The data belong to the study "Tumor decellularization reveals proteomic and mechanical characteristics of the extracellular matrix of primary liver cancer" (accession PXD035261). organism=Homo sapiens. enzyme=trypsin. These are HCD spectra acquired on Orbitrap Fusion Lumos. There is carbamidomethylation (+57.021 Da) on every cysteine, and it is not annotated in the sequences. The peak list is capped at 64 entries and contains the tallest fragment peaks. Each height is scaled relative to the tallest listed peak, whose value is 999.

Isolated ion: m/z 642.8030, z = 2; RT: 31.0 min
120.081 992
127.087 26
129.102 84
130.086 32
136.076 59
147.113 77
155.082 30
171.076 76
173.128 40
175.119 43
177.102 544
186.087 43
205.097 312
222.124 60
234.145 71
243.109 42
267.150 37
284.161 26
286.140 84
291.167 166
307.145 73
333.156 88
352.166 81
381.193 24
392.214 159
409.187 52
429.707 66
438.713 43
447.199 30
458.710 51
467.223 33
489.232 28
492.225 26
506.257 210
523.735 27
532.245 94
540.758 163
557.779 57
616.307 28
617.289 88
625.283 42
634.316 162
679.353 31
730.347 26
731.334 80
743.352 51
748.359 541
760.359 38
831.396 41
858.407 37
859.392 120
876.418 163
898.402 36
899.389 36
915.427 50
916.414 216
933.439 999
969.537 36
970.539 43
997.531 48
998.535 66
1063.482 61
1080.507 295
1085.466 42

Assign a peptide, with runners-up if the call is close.
GFFGQNQNTGSK (confidence 99%)

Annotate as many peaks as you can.
147.113 = y1 | 234.145 = y2 | 291.167 = y3 | 392.214 = y4 | 506.257 = y5 | 634.316 = y6 | 748.359 = y7 | 876.418 = y8 | 438.713 = y8^2+ | 933.439 = y9 | 467.223 = y9^2+ | 1080.507 = y10 | 540.758 = y10^2+ | 205.097 = b2 | 352.166 = b3 | 409.187 = b4 | 129.102 = y1-18 | 130.086 = y1-17 | 489.232 = y5-17 | 616.307 = y6-18 | 617.289 = y6-17 | 730.347 = y7-18 | 731.334 = y7-17 | 858.407 = y8-18 | 859.392 = y8-17 | 429.707 = y8-18^2+ | 915.427 = y9-18 | 916.414 = y9-17 | 458.710 = y9-17^2+ | 1063.482 = y10-17 | 532.245 = y10-17^2+ | 177.102 = a2 | 381.193 = a4 | 186.087 = internal GQ | 243.109 = internal QN | 333.156 = internal FGQ | 447.199 = internal FGQN | 120.081 = immonium F